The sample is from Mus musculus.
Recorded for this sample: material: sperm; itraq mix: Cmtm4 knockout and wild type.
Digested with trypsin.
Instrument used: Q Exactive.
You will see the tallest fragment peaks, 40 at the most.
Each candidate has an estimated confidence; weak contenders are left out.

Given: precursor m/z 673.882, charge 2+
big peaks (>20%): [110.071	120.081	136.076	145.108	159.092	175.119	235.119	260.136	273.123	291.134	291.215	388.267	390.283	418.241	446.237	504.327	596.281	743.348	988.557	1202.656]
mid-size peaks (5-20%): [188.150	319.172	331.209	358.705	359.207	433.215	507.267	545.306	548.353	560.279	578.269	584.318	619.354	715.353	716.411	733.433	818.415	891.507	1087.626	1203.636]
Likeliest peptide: (+144.10)-DVPTGGIFQLR (0.98)
Formula: C58[13C]3H99N16[15N]O17
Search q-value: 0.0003
Source protein: Kinesin family member 13B (Kif13b, A0A286YCV9)
Location: 1014-1024
Precursor neutral mass: 1345.749 Da
Residues the ladder does not order: T4-G5, G6-L10
Annotated peaks:
mz,ion
120.081,immonium F
145.108,whole tag
175.119,y1
260.136,b1
331.209,a2
358.705,y6-NH3²⁺
359.207,b2
446.237,internal GIFQ
716.411,y6-NH3
733.433,y6
891.507,y8
988.557,y9
1087.626,y10